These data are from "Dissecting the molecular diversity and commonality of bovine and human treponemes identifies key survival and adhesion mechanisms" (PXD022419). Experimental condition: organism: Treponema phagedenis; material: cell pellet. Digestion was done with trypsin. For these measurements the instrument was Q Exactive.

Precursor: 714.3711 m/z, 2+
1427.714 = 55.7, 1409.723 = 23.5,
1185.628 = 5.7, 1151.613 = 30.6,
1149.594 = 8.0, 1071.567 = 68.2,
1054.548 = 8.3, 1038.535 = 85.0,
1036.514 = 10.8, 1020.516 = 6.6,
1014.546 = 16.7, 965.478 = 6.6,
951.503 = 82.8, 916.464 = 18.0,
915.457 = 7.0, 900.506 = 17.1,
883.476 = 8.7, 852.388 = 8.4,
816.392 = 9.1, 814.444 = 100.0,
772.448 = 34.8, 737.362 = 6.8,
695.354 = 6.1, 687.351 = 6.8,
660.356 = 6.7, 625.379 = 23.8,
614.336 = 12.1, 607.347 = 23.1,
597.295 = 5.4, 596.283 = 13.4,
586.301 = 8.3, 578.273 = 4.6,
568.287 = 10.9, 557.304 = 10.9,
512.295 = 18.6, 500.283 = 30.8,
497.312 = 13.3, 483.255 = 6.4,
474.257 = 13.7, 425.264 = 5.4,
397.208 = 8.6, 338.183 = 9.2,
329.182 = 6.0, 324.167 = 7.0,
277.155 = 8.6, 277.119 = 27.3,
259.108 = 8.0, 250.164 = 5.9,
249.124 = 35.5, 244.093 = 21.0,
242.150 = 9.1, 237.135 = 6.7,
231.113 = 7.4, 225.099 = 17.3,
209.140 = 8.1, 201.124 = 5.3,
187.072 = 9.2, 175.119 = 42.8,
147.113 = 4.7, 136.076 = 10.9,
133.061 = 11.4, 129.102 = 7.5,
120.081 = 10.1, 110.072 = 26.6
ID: EFLSHVTNPLDR, low, 50%; or GEGLGNQFLSHIR, low, 40%
Another sequence also explains some of the peaks.
Measured neutral mass: 1426.728 Da
Matched peaks (best match): 814.444 (y7) | 1038.535 (y9) | 951.503 (y8) | 175.119 (y1) | 249.124 (a2) | 500.283 (y4) | 1151.613 (y10) | 277.119 (b2) | 110.072 (immonium H) | 225.099 (internal-SH) | 596.283 (b5-H2O) | 120.081 (immonium F) | 338.183 (internal-LSH) | 209.140 (internal-HV-CO) | 259.108 (b2-H2O) | 324.167 (internal-SHV) | 237.135 (internal-HV) | 1020.516 (y9-H2O) | 483.255 (y4-NH3) | 695.354 (b6-H2O) | 597.295 (y5-NH3) | 201.124 (internal-LS)